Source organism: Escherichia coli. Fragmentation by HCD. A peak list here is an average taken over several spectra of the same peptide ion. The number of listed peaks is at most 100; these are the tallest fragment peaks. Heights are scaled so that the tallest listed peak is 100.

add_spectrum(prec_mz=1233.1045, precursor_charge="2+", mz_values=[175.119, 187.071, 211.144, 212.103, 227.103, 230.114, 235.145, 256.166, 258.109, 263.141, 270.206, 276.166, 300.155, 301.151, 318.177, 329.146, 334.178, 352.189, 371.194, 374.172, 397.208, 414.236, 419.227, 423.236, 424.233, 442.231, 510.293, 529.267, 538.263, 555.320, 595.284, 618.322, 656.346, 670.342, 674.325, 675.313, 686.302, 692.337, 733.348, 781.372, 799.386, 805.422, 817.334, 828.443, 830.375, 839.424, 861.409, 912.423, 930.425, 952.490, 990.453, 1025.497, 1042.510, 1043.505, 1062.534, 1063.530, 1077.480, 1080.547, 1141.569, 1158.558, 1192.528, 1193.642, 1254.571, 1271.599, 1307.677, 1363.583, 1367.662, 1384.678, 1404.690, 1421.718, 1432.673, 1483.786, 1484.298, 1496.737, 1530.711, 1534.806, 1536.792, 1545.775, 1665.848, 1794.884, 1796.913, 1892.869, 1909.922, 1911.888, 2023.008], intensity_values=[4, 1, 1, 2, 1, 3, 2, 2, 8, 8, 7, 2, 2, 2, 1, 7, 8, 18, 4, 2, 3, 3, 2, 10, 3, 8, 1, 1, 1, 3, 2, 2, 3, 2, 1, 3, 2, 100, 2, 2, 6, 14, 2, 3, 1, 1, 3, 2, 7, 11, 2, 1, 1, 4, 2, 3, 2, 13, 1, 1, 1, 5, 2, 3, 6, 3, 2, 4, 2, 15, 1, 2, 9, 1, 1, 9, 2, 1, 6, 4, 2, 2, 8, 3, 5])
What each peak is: {"175.119": "y1", "187.071": "b2", "211.144": "int(IP)", "230.114": "a3", "256.166": "int(AAL)", "258.109": "b3", "276.166": "y2", "301.151": "a4", "329.146": "b4", "371.194": "int(DAAL)", "374.172": "int(EMI)", "414.236": "a5", "423.236": "y3", "424.233": "y3 iso1", "442.231": "b5", "538.263": "y4", "555.320": "b6", "595.284": "y5", "670.342": "b7", "674.325": "y6-H2O", "675.313": "y6-NH3", "692.337": "y6", "781.372": "b8-H2O", "799.386": "b8", "805.422": "y7", "912.423": "b9-H2O", "930.425": "b9", "952.490": "y8", "1025.497": "b10-H2O", "1043.505": "b10", "1062.534": "y9-H2O", "1063.530": "y9-NH3", "1080.547": "y9", "1193.642": "y10", "1254.571": "b12-H2O", "1307.677": "y11", "1367.662": "b13-H2O", "1404.690": "y12-H2O"}
Proposed sequence: ADAALLDEMIN[Deamidated]NIQFIPGDFTR (secure, 98%)
Elemental formula: C109H169N27O36S
Theoretical neutral mass: 2464.1944 Da
Backbone bonds with an ion: 20 of 21
Organism: Escherichia coli
Order taken from the database: A1-D2